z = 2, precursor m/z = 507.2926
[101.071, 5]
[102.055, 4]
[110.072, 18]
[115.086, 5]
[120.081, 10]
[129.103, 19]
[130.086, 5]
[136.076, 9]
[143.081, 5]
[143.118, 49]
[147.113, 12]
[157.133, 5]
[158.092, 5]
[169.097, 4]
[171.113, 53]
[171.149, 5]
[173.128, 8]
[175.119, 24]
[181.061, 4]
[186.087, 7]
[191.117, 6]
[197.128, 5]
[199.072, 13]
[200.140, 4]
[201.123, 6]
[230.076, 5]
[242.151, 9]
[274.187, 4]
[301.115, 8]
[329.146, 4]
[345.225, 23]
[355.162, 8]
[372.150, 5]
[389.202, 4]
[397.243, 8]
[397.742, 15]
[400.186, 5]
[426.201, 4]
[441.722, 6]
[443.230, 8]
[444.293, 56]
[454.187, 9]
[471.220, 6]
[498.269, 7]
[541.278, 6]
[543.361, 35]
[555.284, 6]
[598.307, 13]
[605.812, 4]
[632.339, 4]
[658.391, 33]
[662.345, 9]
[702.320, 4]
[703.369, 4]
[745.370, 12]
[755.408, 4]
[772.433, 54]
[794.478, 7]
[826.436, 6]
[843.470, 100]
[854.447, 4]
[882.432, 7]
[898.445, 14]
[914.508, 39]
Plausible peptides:
1. VAANDVVAVR [99%]
Mods: none; Molecular formula: C43H76N14O14; Calculated monoisotopic mass: 1012.5665 Da; Share of listed intensity explained: 64%; Backbone bonds with an ion: 9 of 9; Species: Vibrio cholerae; Cleavage: one end was not made by the enzyme; Residues whose order the peaks leave open: none
Peak assignments: 843.470 -> y8; 444.293 -> y4; 772.433 -> y7; 171.113 -> b2; 143.118 -> a2; 914.508 -> y9; 543.361 -> y5; 658.391 -> y6; 175.119 -> y1; 345.225 -> y3; 242.151 -> b3; 301.115 -> int AND; 186.087 -> int AN; 826.436 -> y8-NH3; 471.220 -> b5; 115.086 -> int AA-CO; 400.186 -> int ANDV; 143.081 -> int AA; 158.092 -> y1-NH3; 372.150 -> int AAND; 230.076 -> int ND; 755.408 -> y7-NH3; 329.146 -> int NDV; 274.187 -> y2

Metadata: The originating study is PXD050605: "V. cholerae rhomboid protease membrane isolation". Sample source (organism): Vibrio cholerae O1 biovar El Tor str. N16961. The sample: strain: N16961; material: membrane fraction; fraction: gel band 10. For digestion, trypsin was used. Analysis was carried out on Orbitrap Fusion Lumos.